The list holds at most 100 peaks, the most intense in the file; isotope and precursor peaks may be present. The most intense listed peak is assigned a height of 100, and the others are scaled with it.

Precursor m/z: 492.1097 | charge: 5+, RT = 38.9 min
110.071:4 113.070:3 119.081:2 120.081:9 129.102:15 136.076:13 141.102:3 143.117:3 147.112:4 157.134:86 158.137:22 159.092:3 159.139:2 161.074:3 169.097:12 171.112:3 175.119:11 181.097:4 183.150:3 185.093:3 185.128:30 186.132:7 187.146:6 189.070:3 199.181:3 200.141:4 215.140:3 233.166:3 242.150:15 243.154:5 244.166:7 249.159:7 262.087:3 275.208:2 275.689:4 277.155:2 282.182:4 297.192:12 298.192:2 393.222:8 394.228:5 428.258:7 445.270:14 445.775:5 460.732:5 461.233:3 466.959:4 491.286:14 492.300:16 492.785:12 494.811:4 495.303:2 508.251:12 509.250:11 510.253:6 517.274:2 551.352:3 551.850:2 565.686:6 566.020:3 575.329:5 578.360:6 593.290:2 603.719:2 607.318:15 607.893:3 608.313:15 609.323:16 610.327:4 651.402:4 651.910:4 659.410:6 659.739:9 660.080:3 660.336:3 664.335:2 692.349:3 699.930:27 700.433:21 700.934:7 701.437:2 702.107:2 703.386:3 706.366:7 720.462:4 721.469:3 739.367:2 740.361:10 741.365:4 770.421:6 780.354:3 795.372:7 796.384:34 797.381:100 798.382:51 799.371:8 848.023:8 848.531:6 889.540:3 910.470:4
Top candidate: ALPAKPALPAKPSLLVPIGPRPPR
Confidence: high, 99%
Modifications: none
Elemental formula: C116H198N32O26
Theoretical neutral mass: 2455.5155 Da
Share of listed intensity explained: 36%
Bonds covered: 13 of 23
Protein: Tankyrase 1 binding protein 1 (TNKS1BP1, A0A3Q1N4H7)
Stretches of unproven order: A1-L2, A7-L8, P9-K11, P17-P23
Fragment matches: 157.13 (a2), 158.14 (a2 isotope), 159.14 (a2 2nd isotope), 175.12 (y1), 185.13 (b2), 186.13 (b2 isotope), 282.18 (b3), 297.19 (internal PAK), 298.19 (internal PAK isotope), 445.27 (y8^2), 445.78 (y8^2 isotope), 466.96 (y13^3), 494.81 (y9^2), 551.35 (y10^2), 551.85 (y10^2 isotope), 565.69 (y16^3), 566.02 (y16^3 isotope), 578.36 (b6), 607.89 (y11^2), 651.40 (y12^2), 659.41 (y19^3), 659.74 (y19^3 isotope), 699.93 (y13^2), 700.43 (y13^2 isotope), 700.93 (y13^2 2nd isotope), 701.44 (y13^2 3rd isotope), 702.11 (y20^3), 848.02 (y16^2), 848.53 (y16^2 isotope), 889.54 (y8)

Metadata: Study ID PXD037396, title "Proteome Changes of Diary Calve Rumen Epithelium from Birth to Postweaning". Organism of origin: Bos taurus. Sample conditions: strain: Holstein; material: rumen epithelium. Proteins were proteolysed with trypsin. The measurements used Q Exactive HF as the mass spectrometer and HCD for fragmentation.